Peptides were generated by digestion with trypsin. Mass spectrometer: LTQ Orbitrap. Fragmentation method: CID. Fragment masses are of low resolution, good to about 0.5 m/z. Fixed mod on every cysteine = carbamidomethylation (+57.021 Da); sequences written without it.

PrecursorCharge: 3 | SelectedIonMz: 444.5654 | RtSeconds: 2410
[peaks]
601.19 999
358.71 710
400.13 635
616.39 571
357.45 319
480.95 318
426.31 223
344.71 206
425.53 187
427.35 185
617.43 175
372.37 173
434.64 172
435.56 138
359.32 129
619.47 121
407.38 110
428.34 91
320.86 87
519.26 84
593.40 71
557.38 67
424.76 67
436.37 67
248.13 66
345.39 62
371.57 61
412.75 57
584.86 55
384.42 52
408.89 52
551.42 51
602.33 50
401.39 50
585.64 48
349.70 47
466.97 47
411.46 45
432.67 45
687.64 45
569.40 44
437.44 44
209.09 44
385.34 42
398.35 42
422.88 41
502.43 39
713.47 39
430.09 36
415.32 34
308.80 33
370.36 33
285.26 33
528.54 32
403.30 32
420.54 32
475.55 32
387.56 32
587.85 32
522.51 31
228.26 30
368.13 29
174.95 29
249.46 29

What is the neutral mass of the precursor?
Taking the proton mass 1.00728 off the m/z and then multiplying by 3 gives 1330.674 Da.

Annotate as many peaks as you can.
372.37 (y3 +PQK), 519.26 (y4 +F), 616.39 (y5 +P), 713.47 (y6 +P), 601.19 (y10²⁺), 619.47 (b5), 358.71 (b6²⁺ +P), 407.38 (b7²⁺ +P), 480.95 (b8²⁺ +F), 357.45 (y6²⁺ or b3), 617.43 (y5 M+1)

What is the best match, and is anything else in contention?
MPKDFPPFPQK
Certainty: 0.99

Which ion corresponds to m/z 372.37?
The peak at m/z 372.37 comes from y3, that is, the last 3 residues (PQK), charge 1+.

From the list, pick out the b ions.
b5, b6, b7 and b8.

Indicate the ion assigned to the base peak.
What appears at m/z 601.19 is y10²⁺, namely the last 10 residues (PKDFPPFPQK), charge 2+.